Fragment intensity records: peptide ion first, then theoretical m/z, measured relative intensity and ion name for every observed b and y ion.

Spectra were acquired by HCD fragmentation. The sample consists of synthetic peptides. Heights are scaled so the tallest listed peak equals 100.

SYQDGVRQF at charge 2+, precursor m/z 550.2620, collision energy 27
166.086,12 [y1+];
251.103,54 [b2+];
275.161,1 [y4++];
294.145,5 [y2+];
303.672,1 [y5++];
379.161,14 [b3+];
403.693,1 [b7++];
425.214,38 [y7++];
450.246,46 [y3+];
467.723,3 [b8++];
494.188,8 [b4+];
506.746,10 [y8++];
549.314,10 [y4+];
551.210,2 [b5+];
606.336,63 [y5+];
650.278,2 [b6+];
721.363,100 [y6+];
806.379,8 [b7+];
849.421,98 [y7+];
934.438,4 [b8+];
1012.485,1 [y8+]

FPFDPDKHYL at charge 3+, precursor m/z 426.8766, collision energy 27
132.102,8 [y1+];
245.128,20 [b2+];
280.663,4 [y4++];
295.165,16 [y2+];
386.703,92 [y6++];
392.197,3 [b3+];
432.224,12 [y3+];
444.217,6 [y7++];
492.732,2 [b8++];
507.224,25 [b4+];
517.751,23 [y8++];
560.319,9 [y4+];
566.277,100 [y9++];
574.264,3 [b9++];
675.346,8 [y5+];
719.304,1 [b6+];
772.399,31 [y6+];
847.398,1 [b7+];
887.426,16 [y7+];
1034.494,7 [y8+]

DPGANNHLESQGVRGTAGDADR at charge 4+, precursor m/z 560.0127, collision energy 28
175.119,5 [y1+];
213.087,11 [b2+];
270.108,3 [b3+];
341.146,3 [b4+];
353.649,3 [b7++];
361.183,4 [y3+];
410.191,2 [b8++];
474.712,4 [b9++];
509.257,1 [y10++];
533.231,2 [y5+];
537.768,12 [y11++];
545.261,2 [b16+++];
556.940,4 [y16+++];
587.947,2 [b18+++];
594.954,3 [y17+++];
601.797,4 [y12++];
626.289,2 [b19+++];
632.968,19 [y18+++];
645.313,13 [y13++];
656.647,15 [y19+++];
675.655,100 [y20+++];
706.290,2 [b7+];
708.006,4 [y21+++];
709.835,19 [y14++];
766.377,8 [y15++];
834.906,3 [y16++]